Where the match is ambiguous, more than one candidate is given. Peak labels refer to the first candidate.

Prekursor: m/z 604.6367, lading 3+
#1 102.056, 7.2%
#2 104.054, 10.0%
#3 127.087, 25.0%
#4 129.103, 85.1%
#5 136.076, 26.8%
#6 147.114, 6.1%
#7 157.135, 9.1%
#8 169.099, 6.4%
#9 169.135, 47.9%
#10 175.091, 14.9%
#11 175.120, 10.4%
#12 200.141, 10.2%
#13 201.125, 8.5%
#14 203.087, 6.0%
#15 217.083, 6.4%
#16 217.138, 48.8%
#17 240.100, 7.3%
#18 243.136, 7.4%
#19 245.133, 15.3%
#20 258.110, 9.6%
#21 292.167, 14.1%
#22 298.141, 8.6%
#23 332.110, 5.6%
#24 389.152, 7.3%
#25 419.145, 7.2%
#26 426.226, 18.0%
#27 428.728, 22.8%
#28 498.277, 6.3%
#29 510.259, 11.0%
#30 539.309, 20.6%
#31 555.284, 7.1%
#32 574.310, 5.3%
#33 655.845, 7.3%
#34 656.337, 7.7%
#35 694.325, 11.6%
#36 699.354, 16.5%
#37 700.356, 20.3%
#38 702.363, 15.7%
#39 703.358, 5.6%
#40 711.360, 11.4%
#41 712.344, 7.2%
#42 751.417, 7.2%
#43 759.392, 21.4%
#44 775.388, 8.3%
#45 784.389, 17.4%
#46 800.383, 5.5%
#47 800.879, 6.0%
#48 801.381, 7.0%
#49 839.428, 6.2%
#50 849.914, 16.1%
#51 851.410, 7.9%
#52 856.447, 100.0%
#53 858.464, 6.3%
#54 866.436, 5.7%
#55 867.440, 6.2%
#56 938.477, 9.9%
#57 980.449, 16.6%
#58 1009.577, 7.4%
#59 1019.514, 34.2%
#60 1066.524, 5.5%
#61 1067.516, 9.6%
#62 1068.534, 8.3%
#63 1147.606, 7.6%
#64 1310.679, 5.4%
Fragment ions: {"856.447": "y7", "217.138": "a2", "1019.514": "y8", "136.076": "immonium Y", "428.728": "y7^2", "759.392": "y6", "539.309": "y4", "426.226": "y3", "784.389": "y12^2", "849.914": "y13^2", "702.363": "y5", "245.133": "b2", "292.167": "internal YK", "711.360": "y11-NH3^2", "510.259": "y8^2", "175.120": "y1", "104.054": "immonium M", "258.110": "internal EQ", "775.388": "b6-H2O", "1147.606": "y9", "240.100": "internal EQ-H2O", "389.152": "internal MEQ", "655.845": "y10^2", "102.056": "immonium E", "839.428": "y7-NH3", "1310.679": "y10", "574.310": "y9^2"}
Assignment: LMEQYKYPGYLNHR
P(correct): 99%
Mods: none
Theoretical neutral mass: 1810.8825 Da
Error: +3.2 ppm
Share of listed intensity explained: 52%
Bond coverage: 11 of 13
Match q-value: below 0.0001
Protein match: Chemotaxis protein (C3Y92_13255, A0A4P6HLV4)
Position in protein: 723-736
Precursor neutral mass: 1810.888 Da

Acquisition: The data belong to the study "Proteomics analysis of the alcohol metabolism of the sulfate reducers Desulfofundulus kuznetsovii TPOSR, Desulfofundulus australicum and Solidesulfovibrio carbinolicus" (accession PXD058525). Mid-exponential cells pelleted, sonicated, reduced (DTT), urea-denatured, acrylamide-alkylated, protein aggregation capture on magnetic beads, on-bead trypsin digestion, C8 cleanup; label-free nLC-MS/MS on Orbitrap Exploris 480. Sample details: material: cells; genotype: wild type; treatment: electron donor: ethanol; dose: 20 mM; medium: sulfate basal medium with cobalt and vitamin B12; time: mid-exponential phase. The protein sample was treated with trypsin for digestion. The fragmentation method was HCD, and the measurements were made on Orbitrap Exploris 480.